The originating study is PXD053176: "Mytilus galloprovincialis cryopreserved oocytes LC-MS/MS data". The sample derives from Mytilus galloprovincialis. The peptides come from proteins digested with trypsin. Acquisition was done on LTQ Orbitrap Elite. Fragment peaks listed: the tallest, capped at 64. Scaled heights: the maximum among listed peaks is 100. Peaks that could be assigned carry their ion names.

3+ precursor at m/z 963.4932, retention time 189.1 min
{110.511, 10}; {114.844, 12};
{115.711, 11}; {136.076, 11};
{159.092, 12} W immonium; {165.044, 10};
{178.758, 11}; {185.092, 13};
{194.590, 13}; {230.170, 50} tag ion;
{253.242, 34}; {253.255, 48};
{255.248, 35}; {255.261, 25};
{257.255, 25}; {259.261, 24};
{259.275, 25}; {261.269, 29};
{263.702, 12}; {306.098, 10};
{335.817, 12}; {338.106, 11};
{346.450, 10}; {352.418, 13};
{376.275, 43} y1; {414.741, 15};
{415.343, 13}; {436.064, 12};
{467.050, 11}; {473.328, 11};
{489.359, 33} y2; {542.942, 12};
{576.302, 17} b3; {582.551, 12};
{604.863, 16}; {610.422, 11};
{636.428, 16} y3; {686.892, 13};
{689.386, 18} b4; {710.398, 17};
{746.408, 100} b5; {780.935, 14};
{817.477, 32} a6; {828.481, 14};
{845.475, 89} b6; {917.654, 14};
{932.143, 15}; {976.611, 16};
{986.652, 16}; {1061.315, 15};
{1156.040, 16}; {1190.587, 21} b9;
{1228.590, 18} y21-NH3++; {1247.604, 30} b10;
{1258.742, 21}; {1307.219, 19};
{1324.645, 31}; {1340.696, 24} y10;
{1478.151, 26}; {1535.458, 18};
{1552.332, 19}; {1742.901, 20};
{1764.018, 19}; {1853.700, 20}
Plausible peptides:
1. [+229.1629]-VSC[+57.0215]LGVTEDGMAVATGSWDSFLK[+229.1629]	0.90
PTMs: a TMT 6/10/11-plex tag on the N-terminus, carbamidomethylation on C3 and a TMT 6/10/11-plex tag on K23 | Matched intensity: 37% | Bonds covered: 10 of 22 | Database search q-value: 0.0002 | Species: Mytilus galloprovincialis | Observed mass: 2887.458 Da | Stretches of unproven order: V1-C3, T7-D9, M11-V13, A14-S20